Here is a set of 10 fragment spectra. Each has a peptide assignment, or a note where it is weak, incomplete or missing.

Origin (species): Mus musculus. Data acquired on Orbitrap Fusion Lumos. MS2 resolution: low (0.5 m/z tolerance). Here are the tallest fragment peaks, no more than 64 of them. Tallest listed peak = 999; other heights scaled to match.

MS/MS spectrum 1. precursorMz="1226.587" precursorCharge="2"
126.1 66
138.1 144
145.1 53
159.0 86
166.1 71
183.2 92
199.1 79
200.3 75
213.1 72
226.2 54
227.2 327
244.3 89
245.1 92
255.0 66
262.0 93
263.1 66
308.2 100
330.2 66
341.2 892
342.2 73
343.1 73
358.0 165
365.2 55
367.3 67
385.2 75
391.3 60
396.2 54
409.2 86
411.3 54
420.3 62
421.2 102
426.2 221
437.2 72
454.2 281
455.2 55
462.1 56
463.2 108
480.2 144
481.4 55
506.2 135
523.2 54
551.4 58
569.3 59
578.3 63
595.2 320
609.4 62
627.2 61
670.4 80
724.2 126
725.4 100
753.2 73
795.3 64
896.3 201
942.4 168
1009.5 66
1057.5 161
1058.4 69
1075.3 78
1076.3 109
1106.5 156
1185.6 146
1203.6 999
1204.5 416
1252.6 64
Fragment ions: no assignments
Candidates, best first: no confident match

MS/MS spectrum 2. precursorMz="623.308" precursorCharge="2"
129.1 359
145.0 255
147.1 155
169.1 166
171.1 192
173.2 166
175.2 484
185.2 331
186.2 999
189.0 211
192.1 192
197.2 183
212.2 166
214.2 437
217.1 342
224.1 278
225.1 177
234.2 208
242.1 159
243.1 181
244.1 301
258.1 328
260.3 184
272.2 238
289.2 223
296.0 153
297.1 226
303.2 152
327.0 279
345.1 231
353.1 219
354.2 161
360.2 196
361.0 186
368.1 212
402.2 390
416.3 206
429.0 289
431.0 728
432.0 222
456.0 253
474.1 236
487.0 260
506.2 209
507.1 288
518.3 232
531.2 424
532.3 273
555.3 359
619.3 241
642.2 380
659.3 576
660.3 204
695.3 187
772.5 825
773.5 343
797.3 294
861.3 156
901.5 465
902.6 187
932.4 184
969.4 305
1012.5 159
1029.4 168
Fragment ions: no assignments
Candidates, best first: no peptide assigned

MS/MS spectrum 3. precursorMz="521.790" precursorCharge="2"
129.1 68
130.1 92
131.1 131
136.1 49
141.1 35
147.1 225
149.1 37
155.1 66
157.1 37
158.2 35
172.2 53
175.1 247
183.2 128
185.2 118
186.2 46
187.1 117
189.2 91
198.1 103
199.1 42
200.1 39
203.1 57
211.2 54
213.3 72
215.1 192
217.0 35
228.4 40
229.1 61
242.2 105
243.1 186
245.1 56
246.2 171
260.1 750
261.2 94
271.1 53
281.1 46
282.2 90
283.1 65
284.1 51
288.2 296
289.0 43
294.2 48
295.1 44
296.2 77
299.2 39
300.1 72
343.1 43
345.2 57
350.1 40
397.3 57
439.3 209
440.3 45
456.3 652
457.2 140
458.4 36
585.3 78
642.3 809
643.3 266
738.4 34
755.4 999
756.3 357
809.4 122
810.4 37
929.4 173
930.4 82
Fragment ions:
b6: 755.4
b5: 642.3
y7-H2O²⁺: 456.3
b6 M+1: 756.3
y2: 288.2
b5 M+1: 643.3
y1: 175.1
y7: 929.4
a2: 185.2
b3-H2O: 282.2
y7 M+1: 930.4
b2: 213.3
b3: 300.1
y2-NH3: 271.1
y1-H2O: 157.1
Candidates, best first:
  IVSY(+79.97)VLLR: 95%

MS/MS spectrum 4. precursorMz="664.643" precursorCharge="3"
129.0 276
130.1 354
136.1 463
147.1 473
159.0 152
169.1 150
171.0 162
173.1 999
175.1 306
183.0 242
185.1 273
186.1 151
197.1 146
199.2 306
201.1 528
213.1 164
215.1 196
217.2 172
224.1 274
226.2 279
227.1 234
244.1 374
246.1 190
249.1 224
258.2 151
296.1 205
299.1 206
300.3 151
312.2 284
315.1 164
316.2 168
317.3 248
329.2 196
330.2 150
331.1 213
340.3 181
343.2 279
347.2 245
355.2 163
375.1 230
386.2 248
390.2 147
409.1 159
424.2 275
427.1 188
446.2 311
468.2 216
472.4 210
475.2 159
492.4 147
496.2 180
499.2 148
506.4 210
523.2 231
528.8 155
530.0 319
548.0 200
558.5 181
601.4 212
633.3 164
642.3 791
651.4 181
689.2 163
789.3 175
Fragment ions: no assignments
Candidates, best first: unknown

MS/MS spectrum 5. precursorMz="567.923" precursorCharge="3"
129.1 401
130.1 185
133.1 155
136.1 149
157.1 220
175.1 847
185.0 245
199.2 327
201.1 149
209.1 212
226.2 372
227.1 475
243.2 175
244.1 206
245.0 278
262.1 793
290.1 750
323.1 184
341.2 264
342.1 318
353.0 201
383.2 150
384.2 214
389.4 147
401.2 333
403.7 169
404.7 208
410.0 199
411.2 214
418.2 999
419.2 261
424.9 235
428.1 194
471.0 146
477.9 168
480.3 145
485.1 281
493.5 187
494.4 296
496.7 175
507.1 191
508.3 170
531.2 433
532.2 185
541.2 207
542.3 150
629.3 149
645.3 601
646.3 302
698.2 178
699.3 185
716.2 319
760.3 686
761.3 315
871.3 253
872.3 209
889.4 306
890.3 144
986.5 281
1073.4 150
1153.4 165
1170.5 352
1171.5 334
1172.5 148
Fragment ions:
y4: 418.2
y1: 175.1
y6: 645.3
y5: 531.2
y4-NH3: 401.2
b6: 716.2
y6 M+1: 646.3
y8: 986.5
b3: 341.2
y4 M+1: 419.2
y1-H2O: 157.1
b4-NH3: 411.2
b2: 244.1
b4: 428.1
y8²⁺: 493.5
b6-NH3: 699.3
y5 M+1: 532.2
b3-H2O or y6²⁺: 323.1
b9-H2O: 1153.4
b9-H3PO4: 1073.4
b8-H3PO4²⁺: 480.3
Candidates, best first:
  KDPSC(+57.02)KT(+79.97)C(+57.02)NISVGR: 95%
  KDPS(+79.97)C(+57.02)KTC(+57.02)NISVGR: 5%

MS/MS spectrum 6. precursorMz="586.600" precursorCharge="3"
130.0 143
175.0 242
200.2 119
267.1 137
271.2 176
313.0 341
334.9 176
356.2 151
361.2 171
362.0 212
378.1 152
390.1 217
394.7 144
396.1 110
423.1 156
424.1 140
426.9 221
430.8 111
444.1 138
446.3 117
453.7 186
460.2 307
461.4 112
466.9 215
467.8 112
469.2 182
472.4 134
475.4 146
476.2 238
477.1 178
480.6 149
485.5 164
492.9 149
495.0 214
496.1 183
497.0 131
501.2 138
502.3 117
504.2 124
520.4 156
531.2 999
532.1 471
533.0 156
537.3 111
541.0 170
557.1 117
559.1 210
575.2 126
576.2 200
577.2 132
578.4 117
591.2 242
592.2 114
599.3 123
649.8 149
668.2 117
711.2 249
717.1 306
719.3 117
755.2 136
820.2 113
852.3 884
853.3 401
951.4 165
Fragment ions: no assignments
Candidates, best first: no confident match

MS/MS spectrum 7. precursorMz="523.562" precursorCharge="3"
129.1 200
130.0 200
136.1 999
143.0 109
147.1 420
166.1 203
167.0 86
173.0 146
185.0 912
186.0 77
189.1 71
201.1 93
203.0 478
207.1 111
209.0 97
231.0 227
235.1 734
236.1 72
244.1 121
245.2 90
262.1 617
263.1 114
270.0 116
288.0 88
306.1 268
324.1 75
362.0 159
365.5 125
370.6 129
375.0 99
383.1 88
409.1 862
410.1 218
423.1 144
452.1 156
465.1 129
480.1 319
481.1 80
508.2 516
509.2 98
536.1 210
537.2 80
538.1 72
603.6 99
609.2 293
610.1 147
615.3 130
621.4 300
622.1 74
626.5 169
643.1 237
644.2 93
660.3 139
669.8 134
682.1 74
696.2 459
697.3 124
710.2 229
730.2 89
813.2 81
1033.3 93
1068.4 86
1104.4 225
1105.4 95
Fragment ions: no assignments
Candidates, best first: unassigned

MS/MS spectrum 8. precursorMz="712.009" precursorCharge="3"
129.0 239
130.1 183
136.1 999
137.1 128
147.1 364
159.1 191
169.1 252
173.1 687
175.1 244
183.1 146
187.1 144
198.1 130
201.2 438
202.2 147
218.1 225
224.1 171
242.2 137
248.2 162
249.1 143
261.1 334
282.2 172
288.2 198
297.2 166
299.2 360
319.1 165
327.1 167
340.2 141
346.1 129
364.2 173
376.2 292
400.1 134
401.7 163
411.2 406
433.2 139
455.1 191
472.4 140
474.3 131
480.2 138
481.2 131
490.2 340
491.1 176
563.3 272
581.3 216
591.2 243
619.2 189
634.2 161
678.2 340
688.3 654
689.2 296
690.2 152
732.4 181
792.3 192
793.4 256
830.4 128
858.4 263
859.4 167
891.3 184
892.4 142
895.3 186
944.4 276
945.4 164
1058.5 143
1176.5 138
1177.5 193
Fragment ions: no assignments
Candidates, best first: no peptide assigned

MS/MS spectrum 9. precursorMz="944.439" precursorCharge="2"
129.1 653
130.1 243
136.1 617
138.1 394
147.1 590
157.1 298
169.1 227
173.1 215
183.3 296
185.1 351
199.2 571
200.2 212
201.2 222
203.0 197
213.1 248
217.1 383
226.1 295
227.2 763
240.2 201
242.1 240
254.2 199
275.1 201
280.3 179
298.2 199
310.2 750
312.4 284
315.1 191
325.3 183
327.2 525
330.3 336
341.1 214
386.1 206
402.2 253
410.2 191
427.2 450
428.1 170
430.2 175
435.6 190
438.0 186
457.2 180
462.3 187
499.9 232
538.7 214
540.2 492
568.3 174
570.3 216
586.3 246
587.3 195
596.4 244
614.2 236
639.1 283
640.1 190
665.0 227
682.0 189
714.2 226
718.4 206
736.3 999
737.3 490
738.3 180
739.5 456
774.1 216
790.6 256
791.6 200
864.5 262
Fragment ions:
y6: 736.3
b2: 227.2
y2: 310.2
y1-H2O: 129.1
immonium Y: 136.1
y1: 147.1
a2: 199.2
y4: 540.2
y6 M+1: 737.3
b4: 427.2
b3: 330.3
y7: 864.5
y6-H2O: 718.4
b4 M+1: 428.1
Candidates, best first:
  LLCPDNT(+79.97)WKPVTEYK selected as M+1: 85%
  LLCPDN(+0.98)T(+79.97)WKPVTEYK: 10%

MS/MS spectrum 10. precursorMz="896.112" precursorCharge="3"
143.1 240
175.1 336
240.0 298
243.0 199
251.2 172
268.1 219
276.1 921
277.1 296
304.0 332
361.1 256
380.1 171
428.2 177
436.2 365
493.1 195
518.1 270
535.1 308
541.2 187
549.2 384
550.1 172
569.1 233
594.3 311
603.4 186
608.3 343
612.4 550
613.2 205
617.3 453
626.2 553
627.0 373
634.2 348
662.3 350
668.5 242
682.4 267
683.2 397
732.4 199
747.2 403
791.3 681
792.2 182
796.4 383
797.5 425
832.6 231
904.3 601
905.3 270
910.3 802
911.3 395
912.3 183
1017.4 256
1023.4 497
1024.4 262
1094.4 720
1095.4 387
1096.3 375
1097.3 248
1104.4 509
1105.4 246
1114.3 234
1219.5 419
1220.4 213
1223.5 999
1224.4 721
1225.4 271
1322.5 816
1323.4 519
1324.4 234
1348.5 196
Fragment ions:
y2: 276.1
y19²⁺: 1094.4
y6: 791.3
y7: 904.3
y10: 1219.5
b6-NH3: 683.2
y4: 549.2
y3: 436.2
y5: 662.3
y1: 175.1
y7 M+1: 905.3
y8: 1017.4
b5: 569.1
y10 M+1: 1220.4
y12²⁺: 732.4
y11: 1348.5
y6 M+1: 792.2
y4 M+1: 550.1
Candidates, best first:
  QLQKAMKGVGT(+79.97)DEAMLIEILC(+57.02)TR selected as M+1: 98%